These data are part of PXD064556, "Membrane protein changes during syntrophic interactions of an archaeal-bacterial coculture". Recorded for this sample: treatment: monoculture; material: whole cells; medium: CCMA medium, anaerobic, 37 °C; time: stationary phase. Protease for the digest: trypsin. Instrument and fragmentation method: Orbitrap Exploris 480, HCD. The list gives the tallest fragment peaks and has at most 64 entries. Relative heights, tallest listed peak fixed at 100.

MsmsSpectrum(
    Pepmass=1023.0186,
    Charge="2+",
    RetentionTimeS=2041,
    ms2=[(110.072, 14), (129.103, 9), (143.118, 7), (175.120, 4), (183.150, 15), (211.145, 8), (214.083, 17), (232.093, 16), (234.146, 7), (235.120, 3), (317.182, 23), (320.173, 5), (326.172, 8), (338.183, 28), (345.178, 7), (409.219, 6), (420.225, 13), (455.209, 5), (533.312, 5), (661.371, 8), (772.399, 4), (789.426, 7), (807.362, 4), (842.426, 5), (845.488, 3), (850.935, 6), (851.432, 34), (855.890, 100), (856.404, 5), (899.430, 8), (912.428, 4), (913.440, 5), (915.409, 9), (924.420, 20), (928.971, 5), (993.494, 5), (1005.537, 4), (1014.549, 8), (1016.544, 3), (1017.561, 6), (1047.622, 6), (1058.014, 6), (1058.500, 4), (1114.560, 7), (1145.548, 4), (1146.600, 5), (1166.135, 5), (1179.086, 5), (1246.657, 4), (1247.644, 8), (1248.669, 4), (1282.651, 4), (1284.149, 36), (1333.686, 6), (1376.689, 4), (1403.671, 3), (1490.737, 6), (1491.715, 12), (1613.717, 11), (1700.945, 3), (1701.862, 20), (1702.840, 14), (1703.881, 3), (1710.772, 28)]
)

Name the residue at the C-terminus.
K, that is, lysine.

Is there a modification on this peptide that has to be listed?
None to report.

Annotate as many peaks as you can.
234.146 -> y2 +SK, 420.225 -> y3 +W, 533.312 -> y4 +I, 661.371 -> y6 +GA, 789.426 -> y7 +Q, 1016.544 -> y9 +NI, 1246.657 -> y11 +TE, 1490.737 -> y13 +DE, 850.935 -> y15++ +PI, 232.093 -> b3 +SSG, 345.178 -> b4 +I, 129.103 -> y1-H2O, 772.399 -> y7-NH3, 842.426 -> y15-NH3++, 214.083 -> b3-H2O, 317.182 -> a4

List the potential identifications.
#1 SSGIPIDETENIQGAIWSK (0.99)

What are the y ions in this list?
y2, y3, y4, y6, y7, y9, y11, y13 and y15.

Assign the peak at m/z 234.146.
Assignment for m/z 234.146: y2, i.e. the last 2 residues (SK), charge 1+.

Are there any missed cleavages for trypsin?
No, none.